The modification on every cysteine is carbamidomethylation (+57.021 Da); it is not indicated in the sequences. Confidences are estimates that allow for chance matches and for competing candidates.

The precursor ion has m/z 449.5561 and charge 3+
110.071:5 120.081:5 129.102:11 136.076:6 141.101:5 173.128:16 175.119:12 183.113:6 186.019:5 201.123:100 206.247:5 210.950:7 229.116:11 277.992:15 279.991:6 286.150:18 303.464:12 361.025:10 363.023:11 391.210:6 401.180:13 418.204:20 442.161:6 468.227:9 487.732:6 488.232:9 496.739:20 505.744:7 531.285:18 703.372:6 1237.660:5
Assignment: DIVEASKEGNER (confidence 0.90)
Modifications: none; Explained intensity: 45%; Backbone bonds with an ion: 3 of 11; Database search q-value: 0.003; Source protein: Acetate kinase (ackA, A0ABN3ZCA5); Position in protein: 284-295; Protein's organism: Bacillus atrophaeus; Stretches of unproven order: D1-I2, V3-G9, N10-E11
Fragment matches:
mz,ion
201.123,a2
418.204,y3
286.150,y2-H2O
401.180,y3-NH3
175.119,y1
229.116,b2

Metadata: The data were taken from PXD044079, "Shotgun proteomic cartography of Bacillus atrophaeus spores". The sample derives from Bacillus atrophaeus ATCC 9372. Experimental condition: strain: ATCC 9372; material: spores; extract: SDS-PAGE single band, trypsin digest. Digest: trypsin. The spectra were recorded on Q Exactive HF.